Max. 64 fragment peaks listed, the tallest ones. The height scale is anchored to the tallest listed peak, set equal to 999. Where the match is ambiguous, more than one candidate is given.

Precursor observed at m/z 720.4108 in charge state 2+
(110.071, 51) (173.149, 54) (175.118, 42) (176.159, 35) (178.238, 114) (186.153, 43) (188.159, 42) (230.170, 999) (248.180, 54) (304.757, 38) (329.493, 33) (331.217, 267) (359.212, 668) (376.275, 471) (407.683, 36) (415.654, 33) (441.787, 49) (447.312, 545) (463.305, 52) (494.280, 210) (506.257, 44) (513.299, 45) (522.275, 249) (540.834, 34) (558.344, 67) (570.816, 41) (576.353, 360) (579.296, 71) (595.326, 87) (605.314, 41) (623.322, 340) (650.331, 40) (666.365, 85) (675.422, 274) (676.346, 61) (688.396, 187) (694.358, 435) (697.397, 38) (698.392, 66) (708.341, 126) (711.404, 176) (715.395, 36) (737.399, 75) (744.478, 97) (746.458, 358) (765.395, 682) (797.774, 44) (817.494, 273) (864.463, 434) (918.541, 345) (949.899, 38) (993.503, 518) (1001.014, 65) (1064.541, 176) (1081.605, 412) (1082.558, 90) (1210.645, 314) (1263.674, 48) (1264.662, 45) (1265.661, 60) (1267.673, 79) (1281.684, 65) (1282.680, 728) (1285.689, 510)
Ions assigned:
- y(1) +K[+229.1629], 376.275
- y(2) +A, 447.312
- y(3) +E, 576.353
- y(4) +V, 675.422
- y(5) +A, 746.458
- y(6) +A, 817.494
- y(7) +T, 918.541
- y(8) +Y, 1081.605
- b(1) +[+229.1629]-E, 359.212
- b(2) +Y, 522.275
- b(3) +T, 623.322
- b(4) +A, 694.358
- b(5) +A, 765.395
- b(6) +V, 864.463
- b(7) +E, 993.503
- b(8) +A, 1064.541
- y(3)-18, 558.344
- b(3)-18, 605.314
- b(4)-18, 676.346
- a(1), 331.217
- a(2), 494.280
- a(3), 595.326
- a(4), 666.365
- a(5), 737.399
- parent-18^2, 711.404
- tag ion, 230.170
Candidate peptides:
- [+229.1629]-EYTAAVEAK[+229.1629] | 99%
Modified residues: a TMT 6/10/11-plex tag on the N-terminus and a TMT 6/10/11-plex tag on K9
Monoisotopic mass: 1438.8073 Da
Precursor error: -0.2 ppm
Matched intensity: 71%
From protein: Prohibitin (PHB2, A0ABI7YP75)
Position in protein: 231-239
Organism: Felis catus
Precursor neutral mass: 1438.807 Da
Residues the ladder does not order: none

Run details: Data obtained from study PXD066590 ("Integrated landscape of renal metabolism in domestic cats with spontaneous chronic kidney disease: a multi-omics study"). The sample was prepared from Felis catus. Protease: trypsin. Instrument = Orbitrap Fusion Lumos.